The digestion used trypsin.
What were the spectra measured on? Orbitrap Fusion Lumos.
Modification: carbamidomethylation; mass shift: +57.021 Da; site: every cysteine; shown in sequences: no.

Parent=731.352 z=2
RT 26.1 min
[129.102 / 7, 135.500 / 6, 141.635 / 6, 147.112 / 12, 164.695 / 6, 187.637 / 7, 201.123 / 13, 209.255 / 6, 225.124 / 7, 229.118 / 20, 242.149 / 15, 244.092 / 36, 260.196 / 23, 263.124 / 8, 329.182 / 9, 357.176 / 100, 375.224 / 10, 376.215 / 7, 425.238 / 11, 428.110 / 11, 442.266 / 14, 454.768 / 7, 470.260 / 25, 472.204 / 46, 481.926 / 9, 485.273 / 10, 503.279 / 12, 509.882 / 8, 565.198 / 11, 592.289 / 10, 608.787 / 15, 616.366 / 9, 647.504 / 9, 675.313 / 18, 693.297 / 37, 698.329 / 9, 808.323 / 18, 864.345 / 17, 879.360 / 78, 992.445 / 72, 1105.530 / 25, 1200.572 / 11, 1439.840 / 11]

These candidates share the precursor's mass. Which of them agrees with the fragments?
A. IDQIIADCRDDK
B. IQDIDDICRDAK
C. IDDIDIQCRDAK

The answer is A. In terms of matched b and y ions, the counts are 10 for A, 6 for B and 2 for C.

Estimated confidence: very high
Fragment assignments:
m/z 129.102: y1-H2O
m/z 147.112: y1
m/z 201.123: a2
m/z 229.118: b2
m/z 242.149: internal-QI
m/z 244.092: internal-DQ
m/z 329.182: a3
m/z 357.176: b3
m/z 442.266: a4
m/z 470.260: b4
m/z 608.787: y10-NH3 2+
m/z 693.297: y5
m/z 808.323: y6
m/z 879.360: y7
m/z 992.445: y8
m/z 1105.530: y9
m/z 1200.572: b10